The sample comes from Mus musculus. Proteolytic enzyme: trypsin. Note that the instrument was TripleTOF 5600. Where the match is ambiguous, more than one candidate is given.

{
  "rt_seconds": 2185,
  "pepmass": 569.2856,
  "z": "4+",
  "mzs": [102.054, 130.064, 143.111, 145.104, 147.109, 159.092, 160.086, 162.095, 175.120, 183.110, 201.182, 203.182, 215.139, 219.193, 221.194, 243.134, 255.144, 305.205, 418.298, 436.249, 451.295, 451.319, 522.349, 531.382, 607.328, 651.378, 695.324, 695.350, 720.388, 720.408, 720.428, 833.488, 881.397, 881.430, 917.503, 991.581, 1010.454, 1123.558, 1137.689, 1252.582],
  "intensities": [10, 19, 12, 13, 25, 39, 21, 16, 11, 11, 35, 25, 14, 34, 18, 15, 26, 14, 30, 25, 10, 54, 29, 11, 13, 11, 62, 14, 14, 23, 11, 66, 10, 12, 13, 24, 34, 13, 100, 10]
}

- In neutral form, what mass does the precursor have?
  Result 2273.113 Da; calc: (m/z − 1.00728) × 4.

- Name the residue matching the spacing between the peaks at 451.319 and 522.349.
  A residue mass of 71.037, that of alanine (A), matches the observed gap of 71.030.

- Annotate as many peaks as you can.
  451.319 y1 +K(+304.21), 522.349 y2 +A, 436.249 b1 +(+304.21)-M, 695.324 b4 +SGD, 881.397 b5 +W, 1010.454 b6 +E, 1123.558 b7 +L, 1252.582 b8 +E, 102.054 imm(E), 159.092 imm(W)

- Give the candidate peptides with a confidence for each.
  (+304.21)-MSGDWELEVNGTEAK(+304.21) (high)

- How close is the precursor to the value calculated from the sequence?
  With a calculated m/z of 569.2938, the error comes to -14.3 ppm.